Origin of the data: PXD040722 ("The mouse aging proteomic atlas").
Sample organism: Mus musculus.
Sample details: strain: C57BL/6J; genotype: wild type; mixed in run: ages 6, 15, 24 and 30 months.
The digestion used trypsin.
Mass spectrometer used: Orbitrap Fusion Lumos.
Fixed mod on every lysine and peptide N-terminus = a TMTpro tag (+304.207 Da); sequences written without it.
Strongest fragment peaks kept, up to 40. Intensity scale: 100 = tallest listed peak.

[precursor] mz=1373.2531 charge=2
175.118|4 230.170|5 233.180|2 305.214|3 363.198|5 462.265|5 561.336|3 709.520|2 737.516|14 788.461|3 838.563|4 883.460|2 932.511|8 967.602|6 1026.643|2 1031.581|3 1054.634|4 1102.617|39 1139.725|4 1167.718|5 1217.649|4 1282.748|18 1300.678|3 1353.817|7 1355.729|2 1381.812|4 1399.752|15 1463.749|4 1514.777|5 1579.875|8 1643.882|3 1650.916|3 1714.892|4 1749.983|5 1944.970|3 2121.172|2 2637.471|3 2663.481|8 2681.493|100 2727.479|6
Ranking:
* KTESIDVM(+15.99)DAVGSNIVVSTR (0.99)
Modifications: oxidation on M8
Molecular formula: C104[13C]14H203N27[15N]4O40S
Error: +1.5 ppm
Intensity explained: 61%
Protein match: NADH-ubiquinone oxidoreductase 75 kDa subunit, mitochondrial (Ndufs1, Q91VD9)
Location: 247-266
Taxon: Mus musculus
Observed mass: 2744.492 Da
Order taken from the database: G12-S13, N14-I15, S18-T19
Peak labels:
175.118  y1
305.214  whole tag
363.198  y3
462.265  y4
561.336  y5
709.520  a1
737.516  b1
788.461  y7
838.563  b2
932.511  y9
967.602  b3
1026.643  a4
1031.581  y10
1054.634  b4
1102.617  y11
1139.725  a5
1167.718  b5
1217.649  y12
1282.748  b6
1300.678  y13-CH4SO
1353.817  a7
1381.812  b7
1399.752  y14-CH4SO
1463.749  y14
1514.777  y15-CH4SO
1579.875  b9-CH4SO
1643.882  b9
1650.916  b10-CH4SO
1714.892  y17-CH4SO
1749.983  b11-CH4SO
1944.970  y19-CH4SO
2121.172  b15-CH4SO